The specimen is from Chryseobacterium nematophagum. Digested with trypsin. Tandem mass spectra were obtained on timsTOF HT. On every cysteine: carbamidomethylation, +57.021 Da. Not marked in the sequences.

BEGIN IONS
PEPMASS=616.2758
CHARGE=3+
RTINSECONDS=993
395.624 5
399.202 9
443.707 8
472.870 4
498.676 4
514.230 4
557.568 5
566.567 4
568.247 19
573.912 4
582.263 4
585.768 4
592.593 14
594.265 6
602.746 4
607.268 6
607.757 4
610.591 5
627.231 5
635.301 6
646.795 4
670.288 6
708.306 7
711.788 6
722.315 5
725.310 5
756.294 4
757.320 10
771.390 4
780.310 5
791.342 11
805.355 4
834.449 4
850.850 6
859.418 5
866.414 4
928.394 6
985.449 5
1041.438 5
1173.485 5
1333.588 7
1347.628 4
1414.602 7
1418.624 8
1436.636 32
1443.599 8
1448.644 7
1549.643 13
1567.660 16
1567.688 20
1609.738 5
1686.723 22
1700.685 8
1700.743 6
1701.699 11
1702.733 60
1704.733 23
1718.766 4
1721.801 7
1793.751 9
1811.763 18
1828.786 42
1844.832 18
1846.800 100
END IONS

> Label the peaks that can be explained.
y3 = 399.202 | y4 = 514.230 | y6 = 791.342 | y7 = 928.394 | y10 2+ = 646.795 | y12 = 1436.636 | y13 = 1567.660 | y14 = 1704.733 | y15 3+ = 592.593 | b11 2+ = 585.768 | b12 = 1333.588 | b15 = 1700.685 | b15 2+ = 850.850 | y12-H2O = 1418.624 | y13-H2O = 1549.643 | y14-H2O = 1686.723 | parent-NH3 3+ = 610.591 | parent = 1846.800 | b15 13C = 1701.699

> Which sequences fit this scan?
AAHMSGHLNHNYN[Deamidated]HDK
Conf.: high